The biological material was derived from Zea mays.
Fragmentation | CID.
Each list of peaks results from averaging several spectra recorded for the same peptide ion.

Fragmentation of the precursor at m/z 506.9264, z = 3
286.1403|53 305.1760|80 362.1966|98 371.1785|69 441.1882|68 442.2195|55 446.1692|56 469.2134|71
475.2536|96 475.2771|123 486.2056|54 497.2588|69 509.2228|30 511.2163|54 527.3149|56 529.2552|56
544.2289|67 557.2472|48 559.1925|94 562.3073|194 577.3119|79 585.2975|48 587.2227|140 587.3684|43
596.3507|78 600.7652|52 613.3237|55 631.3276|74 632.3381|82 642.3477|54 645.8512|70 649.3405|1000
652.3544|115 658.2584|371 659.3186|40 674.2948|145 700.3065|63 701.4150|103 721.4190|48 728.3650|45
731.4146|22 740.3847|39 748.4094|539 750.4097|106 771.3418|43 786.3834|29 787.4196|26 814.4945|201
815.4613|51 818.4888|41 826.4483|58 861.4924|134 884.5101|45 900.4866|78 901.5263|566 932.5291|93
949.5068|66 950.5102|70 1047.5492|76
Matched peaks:
b3	286.1403
y3	305.1760
y4	362.1966
y5	475.2771
y6	562.3073
b6	587.2227
y7-H2O	631.3276
y7	649.3405
b7	658.2584
y8	748.4094
b8	771.3418
y9	861.4924
y10	932.5291
y11	1047.5492
Peptide candidates:
1) DVADADALVSSLGSAK 99%
Mods: none; Monoisotopic mass: 1517.7573 Da; Explained intensity: 47%; Backbone bonds with an ion: 10 of 15; Residues whose order the peaks leave open: D1-A3, D4-A5, S14-K16